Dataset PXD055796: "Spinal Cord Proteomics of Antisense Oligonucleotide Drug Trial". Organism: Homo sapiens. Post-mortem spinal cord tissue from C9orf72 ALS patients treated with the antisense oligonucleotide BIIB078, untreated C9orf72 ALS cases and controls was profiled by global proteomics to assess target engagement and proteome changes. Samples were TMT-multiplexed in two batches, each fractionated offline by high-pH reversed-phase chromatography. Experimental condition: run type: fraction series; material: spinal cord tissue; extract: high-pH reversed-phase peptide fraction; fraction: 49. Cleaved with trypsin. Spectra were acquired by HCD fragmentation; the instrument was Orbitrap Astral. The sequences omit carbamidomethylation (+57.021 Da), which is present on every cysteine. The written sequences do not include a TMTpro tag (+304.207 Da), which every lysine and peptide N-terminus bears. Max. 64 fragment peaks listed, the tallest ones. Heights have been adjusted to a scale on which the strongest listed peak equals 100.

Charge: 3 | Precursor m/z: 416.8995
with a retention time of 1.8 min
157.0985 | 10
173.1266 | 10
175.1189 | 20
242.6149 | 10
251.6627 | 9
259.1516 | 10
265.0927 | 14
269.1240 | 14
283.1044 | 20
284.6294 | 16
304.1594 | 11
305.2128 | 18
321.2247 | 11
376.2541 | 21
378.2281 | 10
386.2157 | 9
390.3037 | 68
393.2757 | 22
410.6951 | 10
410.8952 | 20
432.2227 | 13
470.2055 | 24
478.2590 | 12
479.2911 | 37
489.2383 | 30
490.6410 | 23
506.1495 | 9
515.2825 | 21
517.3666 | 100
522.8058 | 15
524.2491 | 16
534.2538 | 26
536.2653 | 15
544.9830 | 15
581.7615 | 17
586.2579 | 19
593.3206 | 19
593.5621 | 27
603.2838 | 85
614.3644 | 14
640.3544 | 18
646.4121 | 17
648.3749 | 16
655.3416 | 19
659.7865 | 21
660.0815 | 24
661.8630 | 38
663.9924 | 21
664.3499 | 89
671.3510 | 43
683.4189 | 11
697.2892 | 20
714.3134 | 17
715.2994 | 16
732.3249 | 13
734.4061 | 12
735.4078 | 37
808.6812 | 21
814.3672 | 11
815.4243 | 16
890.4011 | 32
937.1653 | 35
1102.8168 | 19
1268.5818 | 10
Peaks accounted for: 175.12 -> y1; 304.16 -> y2; 432.22 -> y3; 489.24 -> y4; 603.28 -> y5; 732.32 -> y6; 517.37 -> b2; 646.41 -> b3; 586.26 -> y5-NH3; 714.31 -> y6-H2O; 715.30 -> y6-NH3; 814.37 -> y7-NH3; 390.30 -> a1; 410.90 -> p-H2O^3; 305.21 -> tag ion
Matches: {"IVENGQER": "confident, 99%"}
Modified residues: only the fixed ones | Intensity explained: 32% | Backbone bonds with an ion: 6 of 7 | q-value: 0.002 | Neutral mass: 1247.677 Da